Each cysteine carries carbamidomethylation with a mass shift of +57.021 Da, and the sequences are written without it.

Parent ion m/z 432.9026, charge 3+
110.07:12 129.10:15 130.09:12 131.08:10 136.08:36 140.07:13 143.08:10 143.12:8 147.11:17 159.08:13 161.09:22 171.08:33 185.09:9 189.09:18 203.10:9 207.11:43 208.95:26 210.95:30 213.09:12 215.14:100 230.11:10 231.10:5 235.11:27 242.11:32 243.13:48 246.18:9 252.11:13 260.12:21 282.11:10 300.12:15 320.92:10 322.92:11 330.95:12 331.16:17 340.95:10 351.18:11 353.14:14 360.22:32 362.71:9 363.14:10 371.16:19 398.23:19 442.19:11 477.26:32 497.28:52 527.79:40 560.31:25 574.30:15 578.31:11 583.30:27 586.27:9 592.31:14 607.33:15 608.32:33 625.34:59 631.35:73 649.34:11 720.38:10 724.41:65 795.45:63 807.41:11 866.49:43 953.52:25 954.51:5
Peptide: IETSAAVQHNVK
Confidence in the match: secure
Modifications: none; Calculated monoisotopic mass: 1295.6834 Da; Precursor error: +2.0 ppm; Matched intensity: 66%; Bond coverage: 11 of 11; Source protein: GTP-binding protein GEM (GEM, P55040); Taxon: Homo sapiens; Order not fixed by the main ion series: none
Peak assignments: 215.14 a2, 724.41 y6, 795.45 y7, 625.34 y5, 497.28 y4, 243.13 b2, 866.49 y8, 527.79 y10 2+, 171.08 internal TS-H2O, 608.32 y5-NH3, 360.22 y3, 477.26 y9 2+, 242.11 internal TSA-H2O, 583.30 y11-H2O 2+, 953.52 y9, 161.09 internal TS-CO, 260.12 internal TSA, 398.23 y7 2+, 189.09 internal TS, 147.11 y1, 331.16 internal TSAA, 129.10 y1-H2O, 592.31 y11 2+, 252.11 internal HN, 159.08 internal SA, 213.09 internal ET-H2O, 130.09 y1-NH3, 110.07 immonium H, 351.18 internal HNV, 230.11 internal SAA, 131.08 internal SA-CO, 143.08 internal AA, 362.71 y6 2+, 203.10 internal ET-CO, 246.18 y2, 231.10 internal ET

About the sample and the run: Source species: Homo sapiens. How were the ions fragmented? By HCD.